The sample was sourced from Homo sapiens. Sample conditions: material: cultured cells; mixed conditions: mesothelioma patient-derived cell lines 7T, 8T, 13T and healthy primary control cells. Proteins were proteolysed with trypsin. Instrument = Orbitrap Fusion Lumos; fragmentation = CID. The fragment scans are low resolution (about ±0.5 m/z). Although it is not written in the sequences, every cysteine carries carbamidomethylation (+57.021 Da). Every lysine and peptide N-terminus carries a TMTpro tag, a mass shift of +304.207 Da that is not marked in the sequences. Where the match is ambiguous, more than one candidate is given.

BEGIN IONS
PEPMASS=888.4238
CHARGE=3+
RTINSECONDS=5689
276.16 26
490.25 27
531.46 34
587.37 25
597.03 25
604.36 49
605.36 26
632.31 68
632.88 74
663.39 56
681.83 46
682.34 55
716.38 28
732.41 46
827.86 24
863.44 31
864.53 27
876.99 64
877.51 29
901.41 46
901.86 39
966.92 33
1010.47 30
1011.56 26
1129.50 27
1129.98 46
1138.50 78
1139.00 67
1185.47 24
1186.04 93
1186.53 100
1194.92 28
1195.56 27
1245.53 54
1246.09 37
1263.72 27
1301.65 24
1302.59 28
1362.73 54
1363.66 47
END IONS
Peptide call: SLGTPEDGMAVCMFMQNTLTR (0.90)
Elemental formula: C105[13C]7H184N28[15N]2O36S4
Calculated monoisotopic mass: 2662.2548 Da
Matched intensity: 53%
Cleavages seen: 12 of 20
From protein: Ethylmalonyl-CoA decarboxylase (ECHDC1, Q9NTX5)
Organism: Homo sapiens
Order not shown by the fragments: S1-T4, P5-M9, C12-M13
Peak assignments: 276.16 y2; 490.25 y4; 604.36 y5; 732.41 y6; 863.44 y7; 1010.47 y8; 1301.65 y10; 663.39 b4; 597.03 b9 2+; 1263.72 b10; 632.31 b10 2+; 1362.73 b11; 682.34 b11 2+; 827.86 b13 2+; 901.41 b14 2+; 966.92 b15 2+; 1138.50 b18 2+; 1194.92 b19 2+; 1245.53 b20 2+; 587.37 y5-NH3; 1185.47 b19-H2O 2+; 1129.50 b18-H2O 2+ or b18-NH3 2+; 1363.66 b11 iso1